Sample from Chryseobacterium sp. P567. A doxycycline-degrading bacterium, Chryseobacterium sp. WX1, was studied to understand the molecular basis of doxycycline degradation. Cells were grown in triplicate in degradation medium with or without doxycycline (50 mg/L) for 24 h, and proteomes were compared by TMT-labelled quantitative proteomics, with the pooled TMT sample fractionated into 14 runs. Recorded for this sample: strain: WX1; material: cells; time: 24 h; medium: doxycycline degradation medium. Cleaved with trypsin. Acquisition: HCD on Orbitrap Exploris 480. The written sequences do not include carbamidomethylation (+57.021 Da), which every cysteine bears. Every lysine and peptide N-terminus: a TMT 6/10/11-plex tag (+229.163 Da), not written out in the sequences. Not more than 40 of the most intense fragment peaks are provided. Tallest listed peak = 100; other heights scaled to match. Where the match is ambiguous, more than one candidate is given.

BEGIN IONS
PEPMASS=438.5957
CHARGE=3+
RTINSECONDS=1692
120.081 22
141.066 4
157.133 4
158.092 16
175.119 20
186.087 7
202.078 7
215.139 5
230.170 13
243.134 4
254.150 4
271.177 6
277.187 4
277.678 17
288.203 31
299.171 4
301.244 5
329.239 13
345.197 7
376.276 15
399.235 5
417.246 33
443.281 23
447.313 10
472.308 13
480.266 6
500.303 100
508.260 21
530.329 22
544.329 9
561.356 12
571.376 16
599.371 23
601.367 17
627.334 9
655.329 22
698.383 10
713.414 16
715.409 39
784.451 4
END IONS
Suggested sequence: VNGVNAIEIR
Match confidence: confident
Elemental formula: C54[13C]4H101N16[15N]O17
Precursor error: -1.0 ppm
Backbone bonds with an ion: 9 of 9
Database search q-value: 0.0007
Precursor neutral mass: 1312.765 Da
Assigned peaks:
158.092  y1-NH3
175.119  y1
186.087  NA internal
215.139  IE-CO internal
230.170  cleaved tag
243.134  IE internal
271.177  y2-NH3
288.203  y2
299.171  NAI internal
301.244  a1
329.239  b1
399.235  y3-H2O
417.246  y3
443.281  b2
472.308  a3
500.303  b3
530.329  y4
571.376  a4
599.371  b4
601.367  y5
698.383  y6-NH3
713.414  b5
715.409  y6
784.451  b6